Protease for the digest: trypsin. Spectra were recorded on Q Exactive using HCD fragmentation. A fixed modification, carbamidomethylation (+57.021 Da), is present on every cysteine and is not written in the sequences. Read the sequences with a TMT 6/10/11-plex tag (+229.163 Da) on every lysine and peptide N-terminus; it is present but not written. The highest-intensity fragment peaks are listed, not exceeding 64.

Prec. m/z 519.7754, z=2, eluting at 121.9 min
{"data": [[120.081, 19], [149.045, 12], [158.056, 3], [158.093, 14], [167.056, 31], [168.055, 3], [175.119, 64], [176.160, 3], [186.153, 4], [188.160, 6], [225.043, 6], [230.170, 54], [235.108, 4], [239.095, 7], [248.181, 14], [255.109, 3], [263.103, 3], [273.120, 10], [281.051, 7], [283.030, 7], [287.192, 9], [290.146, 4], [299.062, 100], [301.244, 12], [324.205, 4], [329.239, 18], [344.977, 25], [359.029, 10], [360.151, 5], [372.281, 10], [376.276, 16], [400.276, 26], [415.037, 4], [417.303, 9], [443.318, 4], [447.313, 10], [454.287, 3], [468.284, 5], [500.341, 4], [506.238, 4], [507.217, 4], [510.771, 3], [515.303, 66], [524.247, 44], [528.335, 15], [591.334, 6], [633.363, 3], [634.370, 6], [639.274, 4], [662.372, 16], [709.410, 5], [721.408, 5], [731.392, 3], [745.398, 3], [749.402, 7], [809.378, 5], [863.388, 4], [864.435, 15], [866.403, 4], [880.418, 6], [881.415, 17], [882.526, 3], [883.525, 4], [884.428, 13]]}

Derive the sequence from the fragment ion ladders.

Taking the precursor at m/z 519.7754 with its charge of 2+, we get a neutral mass of 1037.536 Da.

y ladder, read from the C-terminal end, beginning with water plus a proton (19.018):
y1 175.119: +156.101 = R
y2 290.146: +115.027 = D
y4 524.247: +234.101 = possibly A + Y, or F + S, or H + P
y5 639.274: +115.027 = D
Intact peptide (MH+) less the final y ion: 399.27 = possibly A + V, or G + L/I, after taking off the terminal +229.16

b series, read from the N-terminus, starting from a proton (1.007):
b1 287.192: +286.185 = G with the terminal +229.16
b2 400.276: +113.084 = L/I
b3 515.303: +115.027 = D
b4 662.372: +147.069 = F
b5 749.402: +87.030 = S
b6 864.435: +115.033 = D
Beyond the last b ion, up to the whole peptide (MH+, less water): 156.10 = R

The peptide that matches is GLDFSDR, with a calculated mass of 1037.534 Da. The mass differences alone cannot distinguish L from I.

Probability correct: 99%
Fragment matches: immonium F 120.08; y1-NH3 158.09; y1 175.12; whole tag 230.17; y2-NH3 273.12; b1 287.19; y2 290.15; y3-NH3 360.15; a2 372.28; b2 400.28; y4-H2O 506.24; y4-NH3 507.22; p-H2O^2 510.77; b3 515.30; y4 524.25; y5 639.27; b4 662.37; a5 721.41; b5-H2O 731.39; b5 749.40; b6 864.44